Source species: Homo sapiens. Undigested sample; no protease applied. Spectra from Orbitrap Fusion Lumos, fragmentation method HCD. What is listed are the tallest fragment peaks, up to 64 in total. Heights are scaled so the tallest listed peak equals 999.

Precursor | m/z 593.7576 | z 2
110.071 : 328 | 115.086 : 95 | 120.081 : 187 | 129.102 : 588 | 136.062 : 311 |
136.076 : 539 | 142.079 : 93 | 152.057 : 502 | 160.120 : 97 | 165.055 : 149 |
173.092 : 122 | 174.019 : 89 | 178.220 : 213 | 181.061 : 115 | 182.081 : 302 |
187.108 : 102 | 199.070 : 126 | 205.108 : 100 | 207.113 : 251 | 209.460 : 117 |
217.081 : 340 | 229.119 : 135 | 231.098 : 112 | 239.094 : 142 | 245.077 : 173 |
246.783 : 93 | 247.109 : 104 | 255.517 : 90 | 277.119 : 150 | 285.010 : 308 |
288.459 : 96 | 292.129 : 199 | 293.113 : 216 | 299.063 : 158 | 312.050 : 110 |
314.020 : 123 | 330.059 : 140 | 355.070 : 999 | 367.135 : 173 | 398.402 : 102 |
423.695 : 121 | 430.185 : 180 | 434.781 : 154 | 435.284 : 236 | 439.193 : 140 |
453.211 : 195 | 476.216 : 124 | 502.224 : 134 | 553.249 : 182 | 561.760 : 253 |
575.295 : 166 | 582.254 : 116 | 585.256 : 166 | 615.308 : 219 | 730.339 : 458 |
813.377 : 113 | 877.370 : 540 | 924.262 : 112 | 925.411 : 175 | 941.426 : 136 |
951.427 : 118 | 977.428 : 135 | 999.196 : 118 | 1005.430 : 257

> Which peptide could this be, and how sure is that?
  DETRIDM[Oxidation]QY | high, 99%

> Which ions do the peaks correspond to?
| m/z | ion |
|---|---|
| 877.370 | b7 |
| 136.076 | Y immonium |
| 730.339 | b6 |
| 217.081 | a2 |
| 182.081 | y1 |
| 1005.430 | b8 |
| 561.760 | prec-64^2+ |
| 615.308 | b5 |
| 293.113 | y2-17 |
| 292.129 | y2-18 |
| 430.185 | b7-18^2+ |
| 925.411 | y7-17 |
| 245.077 | b2 |
| 439.193 | b7^2+ |
| 941.426 | b8-64 |
| 502.224 | b4 |
| 813.377 | b7-64 |

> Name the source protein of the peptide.
Intermembrane lipid transfer protein VPS13B (VPS13B, Q7Z7G8), residues 316 to 324.